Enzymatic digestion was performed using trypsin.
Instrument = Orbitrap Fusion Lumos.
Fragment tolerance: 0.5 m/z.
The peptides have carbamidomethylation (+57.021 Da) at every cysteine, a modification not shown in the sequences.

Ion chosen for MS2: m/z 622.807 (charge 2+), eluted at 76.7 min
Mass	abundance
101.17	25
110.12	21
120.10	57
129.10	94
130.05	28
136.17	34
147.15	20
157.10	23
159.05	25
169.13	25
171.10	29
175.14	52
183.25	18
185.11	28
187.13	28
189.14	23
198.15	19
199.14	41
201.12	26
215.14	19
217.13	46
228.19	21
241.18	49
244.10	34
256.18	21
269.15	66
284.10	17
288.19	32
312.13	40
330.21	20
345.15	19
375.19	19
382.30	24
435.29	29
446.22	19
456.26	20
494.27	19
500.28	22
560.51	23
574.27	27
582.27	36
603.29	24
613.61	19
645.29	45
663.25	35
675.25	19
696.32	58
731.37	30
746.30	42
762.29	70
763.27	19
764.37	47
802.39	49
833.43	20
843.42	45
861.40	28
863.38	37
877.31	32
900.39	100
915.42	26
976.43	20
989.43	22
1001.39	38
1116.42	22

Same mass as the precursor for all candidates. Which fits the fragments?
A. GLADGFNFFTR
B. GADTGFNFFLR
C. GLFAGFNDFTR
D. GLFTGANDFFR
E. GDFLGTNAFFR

The answer is B. b and y ion matches: 3 for A, 13 for B, 3 for C, 2 for D and 1 for E.

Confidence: firm, 99%
Interpreted peaks: 900.39 -> y(7), 129.10 -> b(2), 696.32 -> y(5), 120.10 -> imm F, 175.14 -> y(1), 843.42 -> y(6), 645.29 -> b(7)-H2O, 1001.39 -> y(8), 582.27 -> y(4), 663.25 -> b(7), 244.10 -> b(3), 288.19 -> y(2), 435.29 -> y(3), 101.17 -> a(2), 157.10 -> y(1)-H2O, 1116.42 -> y(9), 345.15 -> b(4), 613.61 -> p-H2O++